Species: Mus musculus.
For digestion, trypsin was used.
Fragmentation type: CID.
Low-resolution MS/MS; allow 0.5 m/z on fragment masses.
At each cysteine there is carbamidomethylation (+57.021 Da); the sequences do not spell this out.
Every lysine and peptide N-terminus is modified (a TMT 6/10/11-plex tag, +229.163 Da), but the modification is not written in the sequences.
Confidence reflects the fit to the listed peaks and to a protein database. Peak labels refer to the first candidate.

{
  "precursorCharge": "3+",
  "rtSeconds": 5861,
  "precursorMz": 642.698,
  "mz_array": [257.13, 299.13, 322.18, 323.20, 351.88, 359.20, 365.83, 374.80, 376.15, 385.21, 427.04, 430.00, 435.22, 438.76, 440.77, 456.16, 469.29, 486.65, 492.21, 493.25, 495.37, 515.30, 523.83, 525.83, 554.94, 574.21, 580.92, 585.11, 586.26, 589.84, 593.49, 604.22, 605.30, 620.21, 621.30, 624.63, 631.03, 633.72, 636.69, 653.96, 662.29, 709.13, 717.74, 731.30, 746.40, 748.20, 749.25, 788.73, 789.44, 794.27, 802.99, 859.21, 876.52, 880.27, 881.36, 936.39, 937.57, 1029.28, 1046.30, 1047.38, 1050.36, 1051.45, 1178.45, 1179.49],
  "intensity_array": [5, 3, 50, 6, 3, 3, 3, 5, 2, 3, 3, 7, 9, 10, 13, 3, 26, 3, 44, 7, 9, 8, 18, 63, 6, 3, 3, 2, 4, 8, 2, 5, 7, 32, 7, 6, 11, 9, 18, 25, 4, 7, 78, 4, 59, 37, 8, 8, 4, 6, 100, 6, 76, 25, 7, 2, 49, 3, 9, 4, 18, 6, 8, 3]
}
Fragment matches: 322.18 y2 | 435.22 y3 | 492.21 y4 | 620.21 y5 | 748.20 y6 | 374.80 y6²⁺ | 438.76 y7²⁺ | 495.37 y8²⁺ | 1046.30 y9 | 523.83 y9²⁺ | 605.30 y10²⁺ | 604.22 b3 | 880.27 b5 | 440.77 b5²⁺ | 937.57 b6 | 469.29 b6²⁺ | 1050.36 b7 | 525.83 b7²⁺ | 1178.45 b8 | 589.84 b8²⁺ | 653.96 b9²⁺ | 717.74 b10²⁺ | 746.40 b11²⁺ | 802.99 b12²⁺ | 731.30 y6-NH3 | 586.26 b3-H2O | 876.52 b13²⁺ or y7 | 636.69 p-H2O³⁺ | 493.25 y4+i | 621.30 y5+i | 749.25 y6+i | 881.36 b5+i | 1047.38 y9+i | 1051.45 b7+i | 1179.49 b8+i
Top candidate: FINLYGLQQQGIFR (prob. 99%)
Chemical formula: C88[13C]4H141N22[15N]O22 | Calculated mass: 1925.0726 Da | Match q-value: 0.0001 | Protein match: SLIT-ROBO Rho GTPase-activating protein 3 (Srgap3, Q812A2) | Protein positions: 529-542 | Taxon: Mus musculus